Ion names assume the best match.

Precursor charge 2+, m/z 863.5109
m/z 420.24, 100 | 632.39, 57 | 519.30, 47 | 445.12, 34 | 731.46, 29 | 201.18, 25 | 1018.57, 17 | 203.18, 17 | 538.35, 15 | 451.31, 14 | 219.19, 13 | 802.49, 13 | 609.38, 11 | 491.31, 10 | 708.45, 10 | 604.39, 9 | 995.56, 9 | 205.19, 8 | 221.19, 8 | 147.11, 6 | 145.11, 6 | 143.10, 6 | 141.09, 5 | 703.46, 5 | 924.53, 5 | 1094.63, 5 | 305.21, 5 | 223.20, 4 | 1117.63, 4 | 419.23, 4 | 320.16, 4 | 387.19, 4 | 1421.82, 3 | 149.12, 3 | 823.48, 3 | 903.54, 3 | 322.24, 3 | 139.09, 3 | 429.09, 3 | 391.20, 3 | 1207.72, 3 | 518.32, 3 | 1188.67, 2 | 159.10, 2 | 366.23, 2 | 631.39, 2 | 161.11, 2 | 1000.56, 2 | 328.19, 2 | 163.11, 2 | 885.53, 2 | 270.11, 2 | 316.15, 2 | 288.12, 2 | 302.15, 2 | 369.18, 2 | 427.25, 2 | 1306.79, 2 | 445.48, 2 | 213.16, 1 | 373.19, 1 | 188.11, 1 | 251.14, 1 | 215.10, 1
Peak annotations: [(451.31, "y1 +K[+304.2054]"), (538.35, "y2 +S"), (609.38, "y3 +A"), (708.45, "y4 +V"), (823.48, "y5 +D"), (924.53, "y6 +T"), (995.56, "y7 +A"), (1094.63, "y8 +V"), (1207.72, "y9 +L"), (1306.79, "y10 +V"), (420.24, "b1 +[+304.2054]-D"), (519.30, "b2 +V"), (632.39, "b3 +L"), (731.46, "b4 +V"), (802.49, "b5 +A"), (903.54, "b6 +T"), (1018.57, "b7 +D"), (1117.63, "b8 +V"), (1188.67, "b9 +A"), (885.53, "b6-H2O"), (1000.56, "b7-H2O"), (491.31, "a2"), (604.39, "a3"), (703.46, "a4"), (213.16, "internal VL"), (215.10, "internal DV"), (270.11, "internal ATD-H2O"), (288.12, "internal ATD"), (316.15, "internal TDV"), (387.19, "internal VATD"), (305.21, "intact tag")]
What it could be:
* [+304.2054]-DVLVATDVASK[+304.2054] (confidence 99%)
Modifications: an iTRAQ 8-plex tag on the N-terminus and an iTRAQ 8-plex tag on K11; Theoretical neutral mass: 1725.0134 Da; Bond coverage: 10 of 10; Neutral mass: 1725.007 Da; Stretches of unproven order: none

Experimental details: Material from Rattus rattus was analysed. Experimental condition: material: INS-1E insulinoma cells; strain: INS-1E. The proteins underwent trypsin digestion. Which instrument and fragmentation? LTQ Orbitrap Velos and HCD.